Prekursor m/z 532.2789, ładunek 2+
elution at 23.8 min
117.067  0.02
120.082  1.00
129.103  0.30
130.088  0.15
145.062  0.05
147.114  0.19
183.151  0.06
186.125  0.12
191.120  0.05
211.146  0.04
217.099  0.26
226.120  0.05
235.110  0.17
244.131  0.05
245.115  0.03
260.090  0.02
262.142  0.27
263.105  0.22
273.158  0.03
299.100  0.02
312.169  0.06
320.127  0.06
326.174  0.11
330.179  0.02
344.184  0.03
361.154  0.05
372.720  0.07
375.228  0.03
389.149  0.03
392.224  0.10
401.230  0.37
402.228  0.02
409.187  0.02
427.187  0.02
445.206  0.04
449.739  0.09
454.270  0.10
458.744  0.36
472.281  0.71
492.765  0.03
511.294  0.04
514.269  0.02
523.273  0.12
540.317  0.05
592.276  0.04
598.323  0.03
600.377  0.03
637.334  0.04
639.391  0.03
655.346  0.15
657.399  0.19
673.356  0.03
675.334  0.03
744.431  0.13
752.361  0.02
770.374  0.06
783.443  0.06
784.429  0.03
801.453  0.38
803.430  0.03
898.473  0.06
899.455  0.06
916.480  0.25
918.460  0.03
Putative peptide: FN(deam)GSGKPIDK
Certainty: 99%
Monoisotopic mass: 1062.5346 Da
Error: +8.1 ppm
Protein's organism: Homo sapiens
Precursor neutral mass: 1062.543 Da
Order not fixed by the main ion series: none
Marked peaks:
internal-GS-CO: 117.067
imm F: 120.082
y(1)-H2O: 129.103
y(1)-NH3: 130.088
internal-GS: 145.062
y(1): 147.114
internal-PI-CO: 183.151
internal-GK: 186.125
internal-PI: 211.146
a(2): 235.110
y(2)-H2O: 244.131
y(2)-NH3: 245.115
internal-N(deam)GS: 260.090
y(2): 262.142
b(2): 263.105
internal-SGK: 273.158
b(3): 320.127
internal-PID: 326.174
internal-GSGK: 330.179
y(7) 2+: 372.720
y(3): 375.228
b(4)-H2O: 389.149
y(8)-H2O 2+: 392.224
y(8) 2+: 401.230
y(9)-H2O 2+: 449.739
y(4)-H2O: 454.270
y(9) 2+: 458.744
y(4): 472.281
precursor-H2O 2+: 523.273
b(6): 592.276
y(5): 600.377
y(6)-H2O: 639.391
y(6): 657.399
y(7): 744.431
y(8)-H2O: 783.443
y(8)-NH3: 784.429
y(8): 801.453
y(9)-H2O: 898.473
y(9)-NH3: 899.455
y(9): 916.480

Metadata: Taxon: Homo sapiens. Precursors were fragmented using HCD.